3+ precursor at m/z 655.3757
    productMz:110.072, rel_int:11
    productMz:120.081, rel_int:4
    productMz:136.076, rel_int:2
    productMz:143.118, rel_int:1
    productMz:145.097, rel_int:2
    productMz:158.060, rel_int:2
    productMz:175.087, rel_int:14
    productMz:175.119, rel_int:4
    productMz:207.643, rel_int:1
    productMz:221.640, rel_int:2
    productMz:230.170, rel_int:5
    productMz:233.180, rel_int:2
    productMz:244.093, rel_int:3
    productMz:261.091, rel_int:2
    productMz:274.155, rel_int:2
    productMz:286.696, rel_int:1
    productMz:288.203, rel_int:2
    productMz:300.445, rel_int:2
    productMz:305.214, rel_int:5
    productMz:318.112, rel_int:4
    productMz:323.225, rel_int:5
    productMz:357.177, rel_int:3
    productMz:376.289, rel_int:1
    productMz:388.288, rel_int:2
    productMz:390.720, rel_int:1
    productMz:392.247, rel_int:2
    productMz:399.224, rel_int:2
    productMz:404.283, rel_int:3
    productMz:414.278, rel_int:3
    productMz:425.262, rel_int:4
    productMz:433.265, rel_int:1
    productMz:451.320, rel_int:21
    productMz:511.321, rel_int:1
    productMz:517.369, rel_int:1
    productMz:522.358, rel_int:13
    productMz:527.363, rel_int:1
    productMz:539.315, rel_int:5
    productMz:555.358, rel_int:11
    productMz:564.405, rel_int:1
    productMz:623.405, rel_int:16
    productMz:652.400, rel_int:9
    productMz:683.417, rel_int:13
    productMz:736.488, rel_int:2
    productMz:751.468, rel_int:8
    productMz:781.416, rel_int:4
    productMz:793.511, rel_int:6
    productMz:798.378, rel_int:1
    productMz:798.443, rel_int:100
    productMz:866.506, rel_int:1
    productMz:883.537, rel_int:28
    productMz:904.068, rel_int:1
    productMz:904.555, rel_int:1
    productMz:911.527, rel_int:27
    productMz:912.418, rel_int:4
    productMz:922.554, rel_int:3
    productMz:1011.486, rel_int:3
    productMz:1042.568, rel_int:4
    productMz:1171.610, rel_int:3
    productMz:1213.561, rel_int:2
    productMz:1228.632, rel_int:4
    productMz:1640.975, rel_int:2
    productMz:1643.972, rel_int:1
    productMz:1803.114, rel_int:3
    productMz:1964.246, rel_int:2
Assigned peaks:
y1+ +K(+304.21)	451.320
y2+ +A	522.358
y3+ +T	623.405
y4+ +L	736.488
y5+ +G	793.511
y6+ +E	922.554
b1++ +(+304.21)-H	221.640
b2+ +L	555.358
b3+ +Q	683.417
b4+ +D	798.443
b5+ +L	911.527
b6+ +M	1042.568
b7+ +E	1171.610
b8+ +G	1228.632
b4-NH3+	781.416
b4-H2O++	390.720
a1+	414.278
a2+	527.363
a5+	883.537
internal-QD	244.093
internal-ME	261.091
internal-MEG	318.112
internal-LQD	357.177
imm(H)	110.072
tag ion	305.214
Call: (+304.21)-HLQDLMEGLTAK(+304.21), confident
Modifications: a TMTpro tag on the N-terminus and a TMTpro tag on K12; Molecular formula: C74[13C]14H148N18[15N]4O25S; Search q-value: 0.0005; Protein's organism: Homo sapiens; Precursor neutral mass: 1963.105 Da; Order not fixed by the main ion series: none

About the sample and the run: Sample from Homo sapiens. Digestion enzyme: trypsin. Analysis was carried out on Q Exactive HF-X. Where isotope peaks gave a fragment's charge, it was converted to its singly charged m/z.